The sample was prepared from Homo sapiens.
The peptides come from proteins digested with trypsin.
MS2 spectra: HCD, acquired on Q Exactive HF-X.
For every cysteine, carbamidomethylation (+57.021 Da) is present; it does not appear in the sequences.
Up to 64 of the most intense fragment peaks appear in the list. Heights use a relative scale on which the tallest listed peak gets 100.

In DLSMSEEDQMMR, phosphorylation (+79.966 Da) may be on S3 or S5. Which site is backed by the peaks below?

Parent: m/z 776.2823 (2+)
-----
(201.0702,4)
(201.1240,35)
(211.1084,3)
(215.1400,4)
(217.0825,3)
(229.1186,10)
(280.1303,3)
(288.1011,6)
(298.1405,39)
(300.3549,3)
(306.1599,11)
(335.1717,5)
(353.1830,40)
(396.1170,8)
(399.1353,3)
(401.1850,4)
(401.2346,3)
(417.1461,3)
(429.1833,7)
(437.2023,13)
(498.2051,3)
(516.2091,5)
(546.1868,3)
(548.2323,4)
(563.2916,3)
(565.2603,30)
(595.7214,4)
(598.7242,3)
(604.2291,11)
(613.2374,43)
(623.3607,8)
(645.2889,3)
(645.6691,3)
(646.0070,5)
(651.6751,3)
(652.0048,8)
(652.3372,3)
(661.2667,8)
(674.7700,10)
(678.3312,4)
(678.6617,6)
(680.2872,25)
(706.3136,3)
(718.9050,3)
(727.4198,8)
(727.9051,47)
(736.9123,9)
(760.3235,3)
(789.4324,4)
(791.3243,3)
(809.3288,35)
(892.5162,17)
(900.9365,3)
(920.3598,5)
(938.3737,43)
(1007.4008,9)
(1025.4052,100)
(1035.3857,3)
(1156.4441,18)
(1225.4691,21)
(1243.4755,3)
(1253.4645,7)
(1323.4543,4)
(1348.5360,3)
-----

The modification is located at S3, i.e. DLS[+79.9663]MSEEDQMMR. Compatible with b3 at 396.1170, y8 at 1025.4052 and y9 at 1156.4441: S3. Not compatible: S5.

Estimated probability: 99%
Matched peaks:
  201.12 a2
  211.11 b2-H2O
  217.08 internal SE
  229.12 b2
  298.14 b3-H3PO4
  306.16 y2
  396.12 b3
  429.18 b4-H3PO4
  437.20 y3
  516.21 b5-H3PO4
  548.23 y4-NH3
  565.26 y4
  613.24 y10-H3PO4++
  680.29 y5
  791.32 y6-H2O
  809.33 y6
  920.36 y7-H2O
  938.37 y7
  1007.40 y8-H2O
  1025.41 y8
  1156.44 y9
  1225.47 y10-H3PO4
  1323.45 y10